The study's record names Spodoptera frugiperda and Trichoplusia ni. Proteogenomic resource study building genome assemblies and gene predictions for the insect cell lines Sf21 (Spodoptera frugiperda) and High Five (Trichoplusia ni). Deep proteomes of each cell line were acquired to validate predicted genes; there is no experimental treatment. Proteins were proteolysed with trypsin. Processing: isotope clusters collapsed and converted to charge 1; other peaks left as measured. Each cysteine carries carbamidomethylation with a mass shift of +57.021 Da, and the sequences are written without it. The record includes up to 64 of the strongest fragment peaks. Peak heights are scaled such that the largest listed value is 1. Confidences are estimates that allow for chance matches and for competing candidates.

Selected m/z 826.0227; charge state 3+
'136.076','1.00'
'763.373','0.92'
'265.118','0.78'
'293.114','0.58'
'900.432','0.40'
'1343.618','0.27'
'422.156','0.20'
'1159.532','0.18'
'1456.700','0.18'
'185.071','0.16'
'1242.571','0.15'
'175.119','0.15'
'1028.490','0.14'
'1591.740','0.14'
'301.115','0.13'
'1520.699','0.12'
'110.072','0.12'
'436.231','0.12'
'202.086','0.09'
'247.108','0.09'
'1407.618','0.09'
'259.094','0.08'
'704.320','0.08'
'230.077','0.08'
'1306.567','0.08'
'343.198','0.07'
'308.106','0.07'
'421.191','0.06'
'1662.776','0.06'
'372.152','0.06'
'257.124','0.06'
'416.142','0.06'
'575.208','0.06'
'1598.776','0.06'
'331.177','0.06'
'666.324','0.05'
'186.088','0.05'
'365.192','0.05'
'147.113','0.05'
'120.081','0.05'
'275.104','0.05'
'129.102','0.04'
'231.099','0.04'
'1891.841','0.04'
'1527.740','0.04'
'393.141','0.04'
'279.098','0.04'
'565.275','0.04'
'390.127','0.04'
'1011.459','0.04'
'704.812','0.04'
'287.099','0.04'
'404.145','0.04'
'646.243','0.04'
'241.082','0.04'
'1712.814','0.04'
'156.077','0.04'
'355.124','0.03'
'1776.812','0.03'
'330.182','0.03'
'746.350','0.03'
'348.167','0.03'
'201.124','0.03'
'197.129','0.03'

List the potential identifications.
- YEEYDNAALTM(+15.99)MQHPTEAW(+3.99)R | fairly high

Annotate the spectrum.
110.072  imm H
136.076  imm Y
175.119  y1
186.088  int(NA)
230.077  int(DN)
231.099  int(TE)
241.082  int(EE-H2O)
257.124  int(NAA)
259.094  int(EE)
265.118  a2
275.104  b2-H2O
279.098  int(YD)
293.114  b2
301.115  int(DNA)
348.167  y2-NH3
365.192  y2
372.152  int(DNAA)
393.141  int(YDN)
404.145  b3-H2O
422.156  b3
436.231  y3
565.275  y4
666.324  y5
746.350  y6-NH3
763.373  y6
900.432  y7
1011.459  y8-NH3
1028.490  y8
1159.532  y9
1242.571  y10-CH4SO
1306.567  y10
1343.618  y11-CH4SO
1407.618  y11
1456.700  y12-CH4SO
1520.699  y12
1527.740  y13-CH4SO
1591.740  y13
1598.776  y14-CH4SO
1662.776  y14
1712.814  y15-CH4SO
1776.812  y15
1891.841  y16

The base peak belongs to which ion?
The annotation at m/z 136.076 is imm Y, which stands for the immonium ion of tyrosine.

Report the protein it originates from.
Clathrin heavy chain (LOC118274453, A0A9R0EXF0, Spodoptera frugiperda), residues 1375 to 1394 (not unique: other genes encoding it, 2).

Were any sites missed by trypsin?
None.